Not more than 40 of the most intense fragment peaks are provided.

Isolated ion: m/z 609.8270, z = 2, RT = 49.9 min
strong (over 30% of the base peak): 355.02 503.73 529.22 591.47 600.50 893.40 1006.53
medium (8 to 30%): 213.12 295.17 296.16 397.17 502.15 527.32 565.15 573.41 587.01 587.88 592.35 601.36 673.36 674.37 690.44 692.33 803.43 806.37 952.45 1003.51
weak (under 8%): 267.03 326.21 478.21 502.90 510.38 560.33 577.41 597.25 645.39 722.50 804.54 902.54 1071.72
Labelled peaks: 529.22 [y4]; 692.33 [y5 +Y]; 806.37 [y6 +N]; 893.40 [y7 +S]; 1006.53 [y8 +I]; 503.73 [y8^2]; 560.33 [y9^2 +L]; 213.12 [b2 +VL]; 326.21 [b3 +I]; 527.32 [b5 +SN]; 690.44 [b6 +Y]; 510.38 [b5-NH3]; 673.36 [b6-NH3]; 600.50 [prec-H2O^2]
Hits:
- VLISNYPQER (very strong, 99%)
Modifications: none
Formula: C54H87N15O17
Theoretical neutral mass: 1217.6404 Da
Error: -0.8 ppm
Matched intensity: 57%
Bond coverage: 6 of 9
Taxon: Bacillus subtilis
Order taken from the database: P7-R10

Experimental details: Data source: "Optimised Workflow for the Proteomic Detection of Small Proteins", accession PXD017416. The sample comes from Bacillus subtilis subsp. subtilis str. 168. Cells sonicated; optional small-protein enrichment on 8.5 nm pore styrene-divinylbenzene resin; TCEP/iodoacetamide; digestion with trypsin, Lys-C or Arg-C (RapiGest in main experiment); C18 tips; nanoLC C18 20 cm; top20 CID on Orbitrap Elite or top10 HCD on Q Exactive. The sample: strain: 168 trp+; material: cells; extract: trypsin digest; method: LTQ Orbitrap Elite, CID. The digesting enzyme was trypsin. Frag. method: CID. Fragment tolerance: 0.5 m/z.